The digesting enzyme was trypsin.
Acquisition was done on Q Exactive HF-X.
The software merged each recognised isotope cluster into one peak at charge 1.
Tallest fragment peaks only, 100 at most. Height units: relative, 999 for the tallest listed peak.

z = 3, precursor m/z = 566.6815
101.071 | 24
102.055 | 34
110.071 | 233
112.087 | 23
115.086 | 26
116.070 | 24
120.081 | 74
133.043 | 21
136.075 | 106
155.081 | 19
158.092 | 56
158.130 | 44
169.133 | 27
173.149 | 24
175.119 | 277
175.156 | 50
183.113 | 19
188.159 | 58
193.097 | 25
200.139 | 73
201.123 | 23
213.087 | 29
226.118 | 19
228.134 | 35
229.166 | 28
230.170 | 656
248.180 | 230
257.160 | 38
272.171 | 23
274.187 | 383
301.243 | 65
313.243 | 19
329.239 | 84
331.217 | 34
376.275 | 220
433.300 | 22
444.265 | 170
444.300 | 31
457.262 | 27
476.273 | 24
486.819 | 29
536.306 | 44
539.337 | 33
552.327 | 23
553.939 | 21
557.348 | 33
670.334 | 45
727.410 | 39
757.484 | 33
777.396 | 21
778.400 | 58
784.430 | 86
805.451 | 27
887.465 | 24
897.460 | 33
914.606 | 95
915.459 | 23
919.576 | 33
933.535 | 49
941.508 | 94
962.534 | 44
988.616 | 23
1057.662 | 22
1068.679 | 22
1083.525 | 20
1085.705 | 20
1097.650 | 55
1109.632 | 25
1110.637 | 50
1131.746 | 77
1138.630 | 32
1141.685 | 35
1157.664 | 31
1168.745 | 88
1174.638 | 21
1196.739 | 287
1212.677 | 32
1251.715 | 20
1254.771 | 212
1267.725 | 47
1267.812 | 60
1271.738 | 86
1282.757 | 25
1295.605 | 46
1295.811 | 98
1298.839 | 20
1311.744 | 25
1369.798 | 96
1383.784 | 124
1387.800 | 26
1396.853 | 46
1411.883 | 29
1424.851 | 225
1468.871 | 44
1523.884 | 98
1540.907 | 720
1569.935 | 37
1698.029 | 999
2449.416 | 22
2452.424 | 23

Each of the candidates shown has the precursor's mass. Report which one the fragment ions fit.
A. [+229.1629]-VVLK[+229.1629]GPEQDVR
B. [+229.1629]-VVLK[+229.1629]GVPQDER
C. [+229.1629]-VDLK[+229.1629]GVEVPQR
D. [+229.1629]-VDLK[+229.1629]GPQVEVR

D, which is [+229.1629]-VDLK[+229.1629]GPQVEVR. b and y ion matches: 6 for A, 4 for B, 10 for C and 15 for D.

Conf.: very high, 99%
Matched peaks:
y1 175.119
y2 274.187
y6 727.410
y7 784.430
y8 1141.685
y9 1254.771
y10 1369.798
b1 329.239
b2 444.265
b3 557.348
b4 914.606
b6 1068.679
b7 1196.739
b8 1295.811
b9 1424.851
y1-NH3 158.092
y2-NH3 257.160
b3-H2O 539.337
a1 301.243
a7 1168.745
a8 1267.812
a9 1396.853
precursor 1698.029
immonium Q 101.071
immonium E 102.055
immonium R-NH3 112.087
intact tag 230.170